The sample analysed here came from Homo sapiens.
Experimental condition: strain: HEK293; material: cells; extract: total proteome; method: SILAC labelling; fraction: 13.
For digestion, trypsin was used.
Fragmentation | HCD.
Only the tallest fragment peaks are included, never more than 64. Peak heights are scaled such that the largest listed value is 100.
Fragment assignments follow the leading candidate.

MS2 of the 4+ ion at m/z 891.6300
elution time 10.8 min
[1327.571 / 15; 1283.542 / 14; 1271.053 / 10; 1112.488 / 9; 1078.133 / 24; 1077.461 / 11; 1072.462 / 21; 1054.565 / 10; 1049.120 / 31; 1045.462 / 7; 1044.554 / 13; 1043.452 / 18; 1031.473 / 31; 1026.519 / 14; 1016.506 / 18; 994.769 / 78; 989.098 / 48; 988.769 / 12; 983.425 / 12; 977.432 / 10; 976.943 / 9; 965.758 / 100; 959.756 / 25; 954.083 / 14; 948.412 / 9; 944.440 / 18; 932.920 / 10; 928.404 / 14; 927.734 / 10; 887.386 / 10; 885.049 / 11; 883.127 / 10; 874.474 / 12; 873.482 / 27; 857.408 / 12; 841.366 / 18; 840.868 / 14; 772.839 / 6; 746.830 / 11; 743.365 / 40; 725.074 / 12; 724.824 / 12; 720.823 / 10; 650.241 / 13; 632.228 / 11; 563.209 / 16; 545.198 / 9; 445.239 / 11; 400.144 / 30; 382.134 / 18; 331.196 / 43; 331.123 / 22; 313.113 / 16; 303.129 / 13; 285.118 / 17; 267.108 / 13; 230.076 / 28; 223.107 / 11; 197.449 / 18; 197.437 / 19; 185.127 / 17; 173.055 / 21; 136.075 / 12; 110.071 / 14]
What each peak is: 331.196 -> y3+, 445.239 -> y4+, 743.365 -> y7+, 857.408 -> y8+, 944.440 -> y9+, 1031.473 -> y10+, 840.868 -> y16++, 932.920 -> y18++, 1271.053 -> y24++, 965.758 -> y27+++, 994.769 -> y28+++, 1049.120 -> y29+++, 173.055 -> b2+, 230.076 -> b3+, 331.123 -> b4+, 313.113 -> b4-H2O+, 400.144 -> b5-H2O+, 563.209 -> b6-H2O+, 650.241 -> b7-H2O+, 303.129 -> a4+, 185.127 -> int(AL), 110.071 -> H immonium, 136.075 -> Y immonium, 841.366 -> y16++ isotope
Assignment: DGGTSYSPQENSHNHSALHSSNSHSSNPSNNPSK with an M+1 precursor
How sure: tentative
Lower-ranked matches: DGGTSYSPQENSHNHSALHSSN(deam)SHSSNPSNNPSK (doubtful); DGGTSYSPQ(deam)ENSHNHSALHSSNSHSSNPSNNPSK (doubtful)
Protein: WW domain-containing adapter protein with coiled-coil (WAC, Q9BTA9); Protein's organism: Homo sapiens